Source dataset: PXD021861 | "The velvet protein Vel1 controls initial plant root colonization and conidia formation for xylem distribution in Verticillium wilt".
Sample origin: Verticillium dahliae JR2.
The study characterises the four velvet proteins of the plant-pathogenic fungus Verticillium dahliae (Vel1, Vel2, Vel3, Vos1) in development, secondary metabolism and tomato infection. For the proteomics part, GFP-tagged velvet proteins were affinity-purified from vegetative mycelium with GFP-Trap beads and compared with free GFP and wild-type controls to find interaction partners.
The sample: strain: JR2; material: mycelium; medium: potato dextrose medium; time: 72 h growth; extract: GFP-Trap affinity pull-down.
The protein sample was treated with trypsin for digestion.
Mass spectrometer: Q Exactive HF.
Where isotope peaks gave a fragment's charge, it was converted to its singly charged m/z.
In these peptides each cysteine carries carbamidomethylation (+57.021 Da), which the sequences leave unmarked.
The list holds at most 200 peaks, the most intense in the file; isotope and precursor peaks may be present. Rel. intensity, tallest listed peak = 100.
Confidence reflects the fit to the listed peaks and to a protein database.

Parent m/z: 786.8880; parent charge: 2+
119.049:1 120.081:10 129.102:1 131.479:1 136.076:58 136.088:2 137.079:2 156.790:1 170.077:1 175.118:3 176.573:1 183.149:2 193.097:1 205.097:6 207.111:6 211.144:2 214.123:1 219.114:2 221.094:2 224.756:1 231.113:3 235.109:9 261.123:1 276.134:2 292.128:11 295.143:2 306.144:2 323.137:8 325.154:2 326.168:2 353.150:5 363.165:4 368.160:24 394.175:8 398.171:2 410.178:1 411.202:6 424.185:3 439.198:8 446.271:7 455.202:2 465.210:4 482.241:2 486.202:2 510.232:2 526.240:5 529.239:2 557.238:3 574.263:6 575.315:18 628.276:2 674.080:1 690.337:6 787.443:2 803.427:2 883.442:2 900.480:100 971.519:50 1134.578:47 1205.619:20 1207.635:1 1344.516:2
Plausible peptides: {"FGYAYAPLDEALSR": "99%"}
Formula: C73H105N17O22; Intensity explained: 82%; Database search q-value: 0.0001; Protein match: Imidazoleglycerol-phosphate dehydratase (BJF96_g6060, A0A2J8EYZ5); Position in protein: 123-136; Species: Verticillium dahliae; Measured neutral mass: 1571.761 Da; Order not shown by the fragments: F1-G2, A11-S13
Fragment assignments: 120.081: Imm-F, 136.076: Imm-Y, 137.079: Imm-Y isotope, 175.118: y1, 183.149: int PL-CO, 193.097: int GY-CO, 205.097: b2, 207.111: int YA-CO, 211.144: int PL, 221.094: int GY, 235.109: int YA, 292.128: int GYA, 306.144: int AYA, 326.168: int PLD, 368.160: b3, 398.171: int YAY, 411.202: a4, 439.198: b4, 446.271: y4, 575.315: y5, 690.337: y6, 803.427: y7, 883.442: b8, 900.480: y8, 971.519: y9, 1134.578: y10, 1205.619: y11